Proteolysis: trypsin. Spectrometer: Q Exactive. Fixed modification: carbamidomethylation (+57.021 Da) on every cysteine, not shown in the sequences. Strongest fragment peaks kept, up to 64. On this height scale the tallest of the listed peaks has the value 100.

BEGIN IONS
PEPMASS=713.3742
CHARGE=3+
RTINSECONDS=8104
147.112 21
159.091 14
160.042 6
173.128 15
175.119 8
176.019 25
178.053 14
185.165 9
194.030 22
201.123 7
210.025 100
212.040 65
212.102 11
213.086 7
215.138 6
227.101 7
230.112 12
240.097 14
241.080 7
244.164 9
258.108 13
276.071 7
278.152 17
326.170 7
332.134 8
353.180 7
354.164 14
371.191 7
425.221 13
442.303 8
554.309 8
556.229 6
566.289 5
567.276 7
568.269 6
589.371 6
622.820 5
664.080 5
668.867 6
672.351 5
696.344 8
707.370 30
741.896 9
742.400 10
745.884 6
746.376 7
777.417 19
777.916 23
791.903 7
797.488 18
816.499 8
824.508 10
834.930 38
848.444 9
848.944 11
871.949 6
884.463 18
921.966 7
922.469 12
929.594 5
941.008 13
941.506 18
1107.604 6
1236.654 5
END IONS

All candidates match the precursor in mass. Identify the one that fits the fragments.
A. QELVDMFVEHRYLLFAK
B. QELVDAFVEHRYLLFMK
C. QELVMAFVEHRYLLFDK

Option B. Matched fragment ions of the b and y series: 7 for A, 13 for B and 7 for C.

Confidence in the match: near certain, 99%
Assigned peaks: y1 (147.112); a2 (230.112); b2-H2O (240.097); b2-NH3 (241.080); b2 (258.108); y2 (278.152); b3-H2O (353.180); b3-NH3 (354.164); b3 (371.191); y3 (425.221); y8++ (554.309); b5-H2O (567.276); precursor-H2O+++ (707.370); y11++ (741.896); y11++ iso1 (742.400); y12++ (777.417); y12++ iso1 (777.916); b13-H2O++ (791.903); y13++ (834.930); b14-H2O++ (848.444); b14-NH3++ (848.944); y14++ (884.463); b15-NH3++ (922.469); y15++ (941.008); y15++ iso1 (941.506); y8 (1107.604); y9 (1236.654)